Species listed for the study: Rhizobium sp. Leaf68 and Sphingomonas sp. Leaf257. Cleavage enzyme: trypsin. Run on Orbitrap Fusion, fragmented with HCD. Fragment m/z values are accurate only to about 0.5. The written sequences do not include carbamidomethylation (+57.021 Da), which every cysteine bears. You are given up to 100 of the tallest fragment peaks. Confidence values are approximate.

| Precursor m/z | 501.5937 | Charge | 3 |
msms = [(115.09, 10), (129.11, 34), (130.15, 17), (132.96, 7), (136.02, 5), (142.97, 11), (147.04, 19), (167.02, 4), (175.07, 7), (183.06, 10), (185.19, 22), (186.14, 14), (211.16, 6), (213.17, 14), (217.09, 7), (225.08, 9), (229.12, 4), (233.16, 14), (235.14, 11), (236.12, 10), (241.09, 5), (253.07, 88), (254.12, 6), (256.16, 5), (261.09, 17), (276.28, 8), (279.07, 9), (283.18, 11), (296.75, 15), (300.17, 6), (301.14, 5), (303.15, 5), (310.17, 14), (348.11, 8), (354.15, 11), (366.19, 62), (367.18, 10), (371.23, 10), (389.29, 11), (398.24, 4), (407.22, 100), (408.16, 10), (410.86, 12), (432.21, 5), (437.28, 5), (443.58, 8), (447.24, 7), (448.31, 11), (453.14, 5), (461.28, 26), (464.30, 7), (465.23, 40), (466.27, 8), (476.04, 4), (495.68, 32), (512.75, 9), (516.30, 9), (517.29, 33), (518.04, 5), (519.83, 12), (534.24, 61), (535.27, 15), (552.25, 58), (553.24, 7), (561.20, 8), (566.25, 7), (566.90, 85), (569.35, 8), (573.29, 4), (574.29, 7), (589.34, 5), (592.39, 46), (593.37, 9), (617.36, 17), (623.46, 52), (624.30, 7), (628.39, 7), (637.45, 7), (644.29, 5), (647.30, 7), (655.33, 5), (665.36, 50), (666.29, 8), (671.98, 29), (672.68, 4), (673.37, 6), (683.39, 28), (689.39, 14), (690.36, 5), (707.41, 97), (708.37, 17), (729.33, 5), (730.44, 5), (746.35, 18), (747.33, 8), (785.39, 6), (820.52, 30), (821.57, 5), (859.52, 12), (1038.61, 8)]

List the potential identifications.
DHIVSMIDGKPYK [confident]

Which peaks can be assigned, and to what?
147.04 y1 | 310.17 y2 | 407.22 y3 | 592.39 y5 | 296.75 y5(2+) | 707.41 y6 | 354.15 y6(2+) | 820.52 y7 | 410.86 y7(2+) | 1038.61 y9 | 519.83 y9(2+) | 569.35 y10(2+) | 253.07 b2 | 366.19 b3 | 465.23 b4 | 233.16 b4(2+) | 552.25 b5 | 683.39 b6 | 129.11 y1-18 | 517.29 y4-18 | 574.29 y5-18 | 689.39 y6-18 | 235.14 b2-18 | 348.11 b3-18 | 534.24 b5-18 | 665.36 b6-18 | 225.08 a2 | 437.28 a4 | 495.68 parent-18(3+) | 136.02 Y immonium | 367.18 b3 M+1 | 408.16 y3 M+1 | 466.27 b4 M+1 | 553.24 b5 M+1 | 593.37 y5 M+1 | 666.29 b6-18 M+1 | 708.37 y6 M+1 | 821.57 y7 M+1

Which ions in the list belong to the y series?
y1, y2, y3, y5, y6, y7, y9 and y10.

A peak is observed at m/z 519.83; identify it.
Identity of m/z 519.83: y9(2+) - the last 9 residues (SMIDGKPYK), charge 2+.